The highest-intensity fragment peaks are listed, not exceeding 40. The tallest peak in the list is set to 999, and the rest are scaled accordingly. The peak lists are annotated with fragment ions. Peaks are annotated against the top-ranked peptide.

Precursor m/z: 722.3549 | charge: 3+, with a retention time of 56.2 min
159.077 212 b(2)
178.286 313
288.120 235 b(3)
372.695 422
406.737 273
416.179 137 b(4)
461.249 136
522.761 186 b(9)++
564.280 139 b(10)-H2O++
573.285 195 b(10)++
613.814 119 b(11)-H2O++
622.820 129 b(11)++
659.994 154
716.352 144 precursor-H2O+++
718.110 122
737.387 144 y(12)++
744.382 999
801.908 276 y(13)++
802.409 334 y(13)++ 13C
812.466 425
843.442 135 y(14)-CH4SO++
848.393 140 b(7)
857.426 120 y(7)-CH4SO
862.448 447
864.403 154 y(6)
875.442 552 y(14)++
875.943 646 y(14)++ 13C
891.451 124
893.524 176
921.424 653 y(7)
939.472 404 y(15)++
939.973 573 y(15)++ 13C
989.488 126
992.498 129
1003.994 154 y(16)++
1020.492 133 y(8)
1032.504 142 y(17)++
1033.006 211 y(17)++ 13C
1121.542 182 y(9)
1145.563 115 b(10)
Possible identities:
1) TGEQFERPVTVGYMYM(ox)LK (confidence 0.75)
2) TGEQFERPVTVGYM(ox)YMLK (confidence 0.25)
The peaks do not settle the modification site.
Protein match: DNA-directed RNA polymerase subunit beta (rpoB, P0A8V4)
Position in protein: 1217-1234
Taxon: Escherichia coli
Neutral mass: 2164.043 Da

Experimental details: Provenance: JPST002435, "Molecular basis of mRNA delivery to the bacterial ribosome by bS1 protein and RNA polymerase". In terms of species, the sample is from Escherichia coli. Recorded for this sample: fraction: peptide SEC fraction 8. The peptides come from proteins digested with trypsin. Fragmentation by HCD; spectra measured on Orbitrap Fusion Lumos.